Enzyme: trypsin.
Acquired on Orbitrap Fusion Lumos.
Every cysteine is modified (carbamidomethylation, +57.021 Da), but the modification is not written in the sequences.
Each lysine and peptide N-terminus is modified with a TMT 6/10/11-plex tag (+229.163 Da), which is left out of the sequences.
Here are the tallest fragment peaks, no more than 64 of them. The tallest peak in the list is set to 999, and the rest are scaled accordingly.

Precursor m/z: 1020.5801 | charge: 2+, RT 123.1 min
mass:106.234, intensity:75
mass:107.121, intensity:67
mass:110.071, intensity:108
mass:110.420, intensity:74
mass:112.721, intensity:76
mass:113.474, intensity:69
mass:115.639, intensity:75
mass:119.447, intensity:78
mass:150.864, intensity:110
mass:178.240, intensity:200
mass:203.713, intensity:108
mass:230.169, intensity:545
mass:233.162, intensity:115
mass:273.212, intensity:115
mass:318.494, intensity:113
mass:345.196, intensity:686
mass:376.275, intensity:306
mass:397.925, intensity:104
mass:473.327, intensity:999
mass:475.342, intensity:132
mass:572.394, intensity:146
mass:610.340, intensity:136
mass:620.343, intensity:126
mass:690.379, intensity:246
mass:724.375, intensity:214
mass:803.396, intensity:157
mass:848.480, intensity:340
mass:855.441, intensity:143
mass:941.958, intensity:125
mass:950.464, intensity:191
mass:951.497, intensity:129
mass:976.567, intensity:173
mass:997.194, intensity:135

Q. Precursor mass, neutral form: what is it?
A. Result 2039.146 Da; calc: (m/z − 1.00728) × 2.

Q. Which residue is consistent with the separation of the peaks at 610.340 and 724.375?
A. The separation is 114.035, consistent with asparagine (N) at residue mass 114.043.

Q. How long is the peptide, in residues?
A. Peptide length = 14 residues.

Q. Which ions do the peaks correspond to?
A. 376.275 is y1, 473.327 is y2, 572.394 is y3, 976.567 is y6, 848.480 is y13^2, 345.196 is b1, 610.340 is b4, 724.375 is b5, 951.497 is b7, 230.169 is tag ion

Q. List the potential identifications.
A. DPPANVQLFQEVPK (high, 99%)

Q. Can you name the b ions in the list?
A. b1, b4, b5 and b7.

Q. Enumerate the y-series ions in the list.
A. y1, y2, y3, y6 and y13.

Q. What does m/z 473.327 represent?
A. m/z 473.327 is assigned as y2, that is, the last 2 residues (PK), charge 1+.